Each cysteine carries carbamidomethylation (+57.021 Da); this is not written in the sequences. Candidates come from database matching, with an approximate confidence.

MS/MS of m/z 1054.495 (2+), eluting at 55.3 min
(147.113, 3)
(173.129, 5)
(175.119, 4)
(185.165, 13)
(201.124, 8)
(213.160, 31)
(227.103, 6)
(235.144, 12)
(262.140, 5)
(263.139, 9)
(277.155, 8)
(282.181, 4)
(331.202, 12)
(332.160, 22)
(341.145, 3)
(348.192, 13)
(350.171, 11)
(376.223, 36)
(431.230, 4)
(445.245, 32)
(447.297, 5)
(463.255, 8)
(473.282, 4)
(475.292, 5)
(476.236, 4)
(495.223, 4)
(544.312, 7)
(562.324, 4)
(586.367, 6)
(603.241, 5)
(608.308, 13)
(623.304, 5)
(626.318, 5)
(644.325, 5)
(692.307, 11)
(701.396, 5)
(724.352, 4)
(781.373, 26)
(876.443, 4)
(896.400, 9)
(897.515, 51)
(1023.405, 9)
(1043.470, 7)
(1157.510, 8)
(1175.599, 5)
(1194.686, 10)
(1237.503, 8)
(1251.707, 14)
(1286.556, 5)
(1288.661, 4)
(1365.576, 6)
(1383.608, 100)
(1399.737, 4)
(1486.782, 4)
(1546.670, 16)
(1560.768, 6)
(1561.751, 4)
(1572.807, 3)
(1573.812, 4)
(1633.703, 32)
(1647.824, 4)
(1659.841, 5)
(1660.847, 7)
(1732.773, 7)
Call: VLYVSYPENFDGTFDVDK, probability 0.99
Modifications: none
Elemental formula: C98H138N20O32
Explained intensity: 61%
Cleavages seen: 15 of 17
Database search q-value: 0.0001
What each peak is: 147.113 -> y1+ | 262.140 -> y2+ | 476.236 -> y4+ | 623.304 -> y5+ | 724.352 -> y6+ | 781.373 -> y7+ | 896.400 -> y8+ | 1043.470 -> y9+ | 1157.510 -> y10+ | 1286.556 -> y11+ | 1383.608 -> y12+ | 692.307 -> y12++ | 1546.670 -> y13+ | 1633.703 -> y14+ | 1732.773 -> y15+ | 213.160 -> b2+ | 376.223 -> b3+ | 475.292 -> b4+ | 562.324 -> b5+ | 544.312 -> b5-H2O+ | 185.165 -> a2+ | 447.297 -> a4+ | 227.103 -> int(PE) | 235.144 -> int(YV-CO) | 263.139 -> int(YV) | 277.155 -> int(LY) | 332.160 -> int(YVS-H2O) | 341.145 -> int(PEN) | 350.171 -> int(YVS) | 463.255 -> int(LYVS) | 603.241 -> int(PENFD)
Apparently also in the isolation window: TVFVSSSM(+15.99)GPSIPVDINALR, charge 2, m/z 1053.55; its peaks: 175.119 -> y1+ | 201.124 -> b2+ | 348.192 -> b3+ | 473.282 -> y4+ | 586.367 -> y5+ | 701.396 -> y6+ | 897.515 -> y8+ | 1194.686 -> y11+ | 1251.707 -> y12+ | 1572.807 -> y15+ | 1659.841 -> y16+

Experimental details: Species of origin: Synechocystis sp. PCC 6803 substr. GT-I. Sample details: strain: PCC 6803 substrain GT-I; material: cells; medium: BG-11; setting: turbidostat photobioreactor, artificial day-night light regime, 7% CO2. Proteolysis was carried out with trypsin. The measurements used Q Exactive HF as the mass spectrometer and HCD for fragmentation.